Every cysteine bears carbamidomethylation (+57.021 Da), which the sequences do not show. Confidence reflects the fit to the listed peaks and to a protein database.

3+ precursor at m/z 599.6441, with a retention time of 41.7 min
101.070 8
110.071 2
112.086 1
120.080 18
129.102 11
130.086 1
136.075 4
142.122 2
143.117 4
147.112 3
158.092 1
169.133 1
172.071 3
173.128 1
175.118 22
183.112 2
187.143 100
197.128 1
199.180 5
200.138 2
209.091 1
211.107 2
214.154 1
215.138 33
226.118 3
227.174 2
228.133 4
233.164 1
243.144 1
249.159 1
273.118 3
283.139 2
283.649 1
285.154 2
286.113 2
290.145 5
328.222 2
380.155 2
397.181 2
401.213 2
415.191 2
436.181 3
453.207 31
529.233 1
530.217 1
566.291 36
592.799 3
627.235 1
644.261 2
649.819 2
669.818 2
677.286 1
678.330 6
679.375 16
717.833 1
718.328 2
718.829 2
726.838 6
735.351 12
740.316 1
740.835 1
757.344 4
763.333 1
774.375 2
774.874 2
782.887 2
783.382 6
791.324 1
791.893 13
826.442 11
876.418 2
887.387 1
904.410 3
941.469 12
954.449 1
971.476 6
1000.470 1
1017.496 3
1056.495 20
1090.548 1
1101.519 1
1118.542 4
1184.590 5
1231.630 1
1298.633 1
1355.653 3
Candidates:
1) TLLNGNKDDFLIYDR | confident, 99%
Intensity explained: 83%
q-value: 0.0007
Protein match: Selenoprotein P (Selenop, P70274)
Location: 125-139
Neutral mass: 1795.910 Da
Peptide ends: one end was not made by the enzyme
Residues the ladder does not order: T1-L2
Fragment assignments: {"112.086": "immonium R-NH3", "120.080": "immonium F", "136.075": "immonium Y", "158.092": "y1-NH3", "172.071": "internal NG", "175.118": "y1", "187.143": "a2", "197.128": "b2-H2O", "199.180": "internal LL-CO", "200.138": "internal LN-CO", "215.138": "b2", "227.174": "internal LL", "228.133": "internal LN", "243.144": "internal NK", "273.118": "y2-NH3", "283.649": "y4 2+", "285.154": "internal LNG", "286.113": "internal NGN", "290.145": "y2", "328.222": "b3", "415.191": "internal GNKD", "436.181": "y3-NH3", "453.207": "y3", "566.291": "y4", "592.799": "y9 2+", "649.819": "y10 2+", "669.818": "y11-NH3 2+", "678.330": "y11 2+", "679.375": "y5", "726.838": "y12-NH3 2+", "735.351": "y12 2+", "782.887": "y13-H2O 2+", "783.382": "y13-NH3 2+", "791.893": "y13 2+", "826.442": "y6", "941.469": "y7", "954.449": "b9-NH3", "971.476": "b9", "1056.495": "y8", "1090.548": "a10", "1101.519": "b10-NH3", "1118.542": "b10", "1184.590": "y9", "1231.630": "b11", "1298.633": "y10", "1355.653": "y11"}

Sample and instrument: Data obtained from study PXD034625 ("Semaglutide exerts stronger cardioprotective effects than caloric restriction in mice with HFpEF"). Sample source (organism): Mus musculus. The sample: material: blood plasma. Proteolysis: trypsin. Method used for fragmentation: HCD.